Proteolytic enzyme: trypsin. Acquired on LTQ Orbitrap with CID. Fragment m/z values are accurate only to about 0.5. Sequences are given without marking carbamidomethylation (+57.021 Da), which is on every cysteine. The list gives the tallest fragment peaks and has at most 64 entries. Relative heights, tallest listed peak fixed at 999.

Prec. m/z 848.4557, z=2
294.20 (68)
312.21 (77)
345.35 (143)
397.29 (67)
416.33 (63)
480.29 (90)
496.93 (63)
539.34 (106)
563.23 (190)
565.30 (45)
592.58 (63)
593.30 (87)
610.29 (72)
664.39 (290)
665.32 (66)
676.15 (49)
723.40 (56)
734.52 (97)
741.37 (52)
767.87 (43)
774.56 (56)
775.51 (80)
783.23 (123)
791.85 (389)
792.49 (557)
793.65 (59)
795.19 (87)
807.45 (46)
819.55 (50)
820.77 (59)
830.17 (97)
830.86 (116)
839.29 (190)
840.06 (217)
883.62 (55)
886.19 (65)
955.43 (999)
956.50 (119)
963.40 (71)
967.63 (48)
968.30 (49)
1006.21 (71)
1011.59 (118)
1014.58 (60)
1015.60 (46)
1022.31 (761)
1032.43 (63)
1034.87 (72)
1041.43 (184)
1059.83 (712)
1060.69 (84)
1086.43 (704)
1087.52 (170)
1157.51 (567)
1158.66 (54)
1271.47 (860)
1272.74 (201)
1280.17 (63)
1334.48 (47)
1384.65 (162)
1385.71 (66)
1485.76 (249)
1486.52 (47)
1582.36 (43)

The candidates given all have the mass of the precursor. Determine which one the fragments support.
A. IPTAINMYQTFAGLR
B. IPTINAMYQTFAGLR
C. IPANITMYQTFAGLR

B

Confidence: secure, 99%
Ions assigned:
- 294.20: b3-H2O
- 312.21: b3
- 345.35: y3
- 397.29: a4
- 416.33: y4
- 539.34: b5
- 563.23: y5
- 593.30: b6-NH3
- 610.29: b6
- 664.39: y6
- 665.32: y6 iso1
- 723.40: b7-H2O
- 734.52: y13-H2O 2+
- 741.37: b7
- 774.56: y7-H2O
- 775.51: y7-NH3
- 791.85: y14 2+
- 792.49: y7
- 793.65: y7 iso1
- 839.29: precursor-H2O 2+
- 955.43: y8
- 956.50: y8 iso1
- 1014.58: b9-H2O
- 1015.60: b9-H2O iso1
- 1032.43: b9
- 1086.43: y9
- 1087.52: y9 iso1
- 1157.51: y10
- 1158.66: y10 iso1
- 1271.47: y11
- 1334.48: b12-NH3
- 1384.65: y12
- 1385.71: y12 iso1
- 1485.76: y13